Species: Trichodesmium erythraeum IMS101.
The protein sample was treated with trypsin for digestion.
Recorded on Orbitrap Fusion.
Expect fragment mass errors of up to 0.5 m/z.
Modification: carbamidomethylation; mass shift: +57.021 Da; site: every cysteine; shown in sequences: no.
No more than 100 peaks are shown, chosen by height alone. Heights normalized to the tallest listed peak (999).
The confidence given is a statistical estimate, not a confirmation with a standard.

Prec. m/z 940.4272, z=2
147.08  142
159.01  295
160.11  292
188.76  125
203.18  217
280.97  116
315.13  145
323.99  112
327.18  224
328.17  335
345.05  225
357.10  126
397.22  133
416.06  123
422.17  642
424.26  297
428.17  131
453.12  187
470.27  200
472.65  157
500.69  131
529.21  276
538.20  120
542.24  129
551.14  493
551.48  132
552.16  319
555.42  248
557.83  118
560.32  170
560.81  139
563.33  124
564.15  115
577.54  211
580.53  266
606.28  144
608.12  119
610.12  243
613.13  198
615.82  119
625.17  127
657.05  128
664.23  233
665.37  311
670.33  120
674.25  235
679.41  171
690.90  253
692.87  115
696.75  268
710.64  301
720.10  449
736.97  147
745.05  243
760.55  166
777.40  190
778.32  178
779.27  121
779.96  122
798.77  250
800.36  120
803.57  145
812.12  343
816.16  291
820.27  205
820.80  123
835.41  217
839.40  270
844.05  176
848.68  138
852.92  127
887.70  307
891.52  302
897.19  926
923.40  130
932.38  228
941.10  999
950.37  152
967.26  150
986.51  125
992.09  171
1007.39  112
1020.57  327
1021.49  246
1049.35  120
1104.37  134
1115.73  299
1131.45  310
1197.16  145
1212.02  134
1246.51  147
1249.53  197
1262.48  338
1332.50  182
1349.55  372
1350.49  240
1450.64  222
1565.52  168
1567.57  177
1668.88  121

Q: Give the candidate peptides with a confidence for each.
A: {"SVQDTSNQENILESCR": "99%"}

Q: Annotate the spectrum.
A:
- 159.01: a2
- 315.13: b3
- 422.17: y3
- 551.14: y4
- 664.23: y5
- 777.40: y6
- 891.52: y7
- 897.19: y15²⁺
- 1020.57: y8
- 1021.49: y8 M+1
- 1262.48: y10
- 1349.55: y11
- 1350.49: y11 M+1
- 1450.64: y12
- 1565.52: y13

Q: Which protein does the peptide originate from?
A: Uncharacterized protein (Tery_0323, Q119M6), residues 130 to 145.

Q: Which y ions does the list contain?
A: y3, y4, y5, y6, y7, y8, y10, y11, y12, y13 and y15.

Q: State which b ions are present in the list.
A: b3.